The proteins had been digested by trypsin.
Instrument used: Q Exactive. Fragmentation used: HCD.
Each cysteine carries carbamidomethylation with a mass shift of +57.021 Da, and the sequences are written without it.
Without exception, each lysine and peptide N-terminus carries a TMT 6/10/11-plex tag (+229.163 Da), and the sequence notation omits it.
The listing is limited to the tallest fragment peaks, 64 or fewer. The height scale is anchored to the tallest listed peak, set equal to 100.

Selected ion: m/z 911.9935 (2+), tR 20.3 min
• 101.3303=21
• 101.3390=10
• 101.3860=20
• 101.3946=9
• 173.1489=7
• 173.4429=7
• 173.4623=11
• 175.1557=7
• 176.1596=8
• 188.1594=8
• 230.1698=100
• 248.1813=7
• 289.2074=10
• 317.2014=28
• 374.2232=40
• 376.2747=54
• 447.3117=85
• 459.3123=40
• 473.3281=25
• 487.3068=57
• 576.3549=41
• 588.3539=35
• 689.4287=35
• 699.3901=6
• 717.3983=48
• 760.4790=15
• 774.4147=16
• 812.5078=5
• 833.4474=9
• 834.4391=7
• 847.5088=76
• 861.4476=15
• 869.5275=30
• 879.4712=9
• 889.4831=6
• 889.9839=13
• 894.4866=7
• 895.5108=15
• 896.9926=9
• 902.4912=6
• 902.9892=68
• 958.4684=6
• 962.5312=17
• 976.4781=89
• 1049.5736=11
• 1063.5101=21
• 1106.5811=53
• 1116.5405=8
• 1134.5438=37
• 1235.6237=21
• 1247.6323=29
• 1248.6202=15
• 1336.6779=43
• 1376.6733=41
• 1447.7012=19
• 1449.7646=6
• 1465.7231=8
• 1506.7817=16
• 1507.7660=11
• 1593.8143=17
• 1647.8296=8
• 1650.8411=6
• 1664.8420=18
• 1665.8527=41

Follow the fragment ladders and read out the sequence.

The precursor, m/z 911.9935 with charge state 2+, has neutral mass 1821.972 Da.

y-ion series, C-terminus onward, starting at 19.018 (water plus a proton):
y1 376.2747: +357.2569 = K(+229.16)
y2 447.3117: +71.0370 = A
y3 576.3549: +129.0432 = E
y4 689.4287: +113.0738 = L/I
y5 760.4790: +71.0503 = A
y6 847.5088: +87.0298 = S
y7 962.5312: +115.0224 = D
y8 1049.5736: +87.0424 = S
y9 1106.5811: +57.0075 = G
y10 1235.6237: +129.0426 = E
y11 1336.6779: +101.0542 = T
y12 1449.7646: +113.0867 = L/I
y13 1506.7817: +57.0171 = G
Beyond the last y ion, up to the whole peptide (MH+): 316.20 = S with the terminal +229.16

b series, read from the N-terminus, starting from a proton (1.007):
b1 317.2014: +316.1941 = S with the terminal +229.16
b2 374.2232: +57.0218 = G
b3 487.3068: +113.0836 = L/I
b4 588.3539: +101.0471 = T
b5 717.3983: +129.0444 = E
b6 774.4147: +57.0164 = G
b7 861.4476: +87.0329 = S
b8 976.4781: +115.0305 = D
b9 1063.5101: +87.0320 = S
b10 1134.5438: +71.0337 = A
b11 1247.6323: +113.0885 = L/I
b12 1376.6733: +129.0410 = E
b13 1447.7012: +71.0279 = A
From the final b ion to the full peptide (MH+, water subtracted): 357.27 = K(+229.16)

Match: SGITEGSDSALEAK, calculated mass 1821.973 Da. The ladders do not distinguish L from I.

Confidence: secure
Marked peaks: 230.1698 = intact tag; 289.2074 = a1; 317.2014 = b1; 374.2232 = b2; 376.2747 = y1; 447.3117 = y2; 459.3123 = a3; 487.3068 = b3; 576.3549 = y3; 588.3539 = b4; 689.4287 = y4; 699.3901 = b5-H2O; 717.3983 = b5; 760.4790 = y5; 774.4147 = b6; 847.5088 = y6; 861.4476 = b7; 902.9892 = prec-H2O++; 958.4684 = b8-H2O; 962.5312 = y7; 976.4781 = b8; 1049.5736 = y8; 1063.5101 = b9; 1106.5811 = y9; 1116.5405 = b10-H2O; 1134.5438 = b10; 1235.6237 = y10; 1247.6323 = b11; 1336.6779 = y11; 1376.6733 = b12; 1447.7012 = b13; 1449.7646 = y12; 1506.7817 = y13